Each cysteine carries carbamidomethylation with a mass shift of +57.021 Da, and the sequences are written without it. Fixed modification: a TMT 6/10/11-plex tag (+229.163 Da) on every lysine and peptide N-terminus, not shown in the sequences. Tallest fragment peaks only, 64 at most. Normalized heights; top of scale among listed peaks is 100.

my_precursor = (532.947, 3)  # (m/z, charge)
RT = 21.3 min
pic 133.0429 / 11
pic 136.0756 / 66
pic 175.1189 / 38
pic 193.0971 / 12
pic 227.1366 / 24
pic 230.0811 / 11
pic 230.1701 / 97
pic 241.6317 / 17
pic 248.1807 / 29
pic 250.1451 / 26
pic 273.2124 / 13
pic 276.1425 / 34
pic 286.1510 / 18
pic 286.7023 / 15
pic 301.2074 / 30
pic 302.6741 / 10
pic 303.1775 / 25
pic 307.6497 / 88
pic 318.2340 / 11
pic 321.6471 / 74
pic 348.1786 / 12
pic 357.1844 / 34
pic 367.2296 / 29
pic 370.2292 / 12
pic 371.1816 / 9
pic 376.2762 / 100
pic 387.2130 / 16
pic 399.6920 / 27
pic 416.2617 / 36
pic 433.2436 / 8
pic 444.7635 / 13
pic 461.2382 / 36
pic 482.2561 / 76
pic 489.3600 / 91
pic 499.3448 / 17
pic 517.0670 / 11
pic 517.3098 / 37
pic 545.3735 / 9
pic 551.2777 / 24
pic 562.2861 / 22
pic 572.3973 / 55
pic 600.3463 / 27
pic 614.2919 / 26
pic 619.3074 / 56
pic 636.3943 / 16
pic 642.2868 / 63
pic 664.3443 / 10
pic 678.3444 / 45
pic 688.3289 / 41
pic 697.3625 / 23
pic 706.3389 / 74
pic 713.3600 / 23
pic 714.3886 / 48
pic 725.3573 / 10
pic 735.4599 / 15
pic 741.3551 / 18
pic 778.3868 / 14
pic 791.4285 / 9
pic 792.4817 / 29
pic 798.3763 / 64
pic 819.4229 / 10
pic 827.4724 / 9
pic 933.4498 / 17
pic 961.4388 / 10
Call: HDCVGYM(+15.99)LK
Conf.: very high
Theoretical neutral mass: 1595.8206 Da
Bond coverage: 8 of 8
Source protein: Ubiquitin carboxyl-terminal hydrolase 11 (Usp11, Q5D006)
Position in protein: 726-734
Organism: Rattus norvegicus
Neutral mass: 1595.819 Da
Ions assigned:
376.2762: y1
230.1701: whole tag
489.3600: y2
482.2561: b2
321.6471: b3++
136.0756: Imm-Y
798.3763: b5
642.2868: b3
572.3973: y3-CH4SO
367.2296: b1
792.4817: y5-CH4SO
399.6920: b5++
614.2919: a3
713.3600: a4
741.3551: b4
241.6317: b2++
933.4498: a6
636.3943: y3
735.4599: y4-CH4SO
133.0429: Imm-C(cam)
961.4388: b6
371.1816: b4++

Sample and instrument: The biological material was derived from Rattus norvegicus. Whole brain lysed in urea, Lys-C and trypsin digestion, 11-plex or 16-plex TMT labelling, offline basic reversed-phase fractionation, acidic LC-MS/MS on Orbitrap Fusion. Sample details: material: whole brain. Proteins were proteolysed with trypsin. Acquired on Orbitrap Fusion with HCD.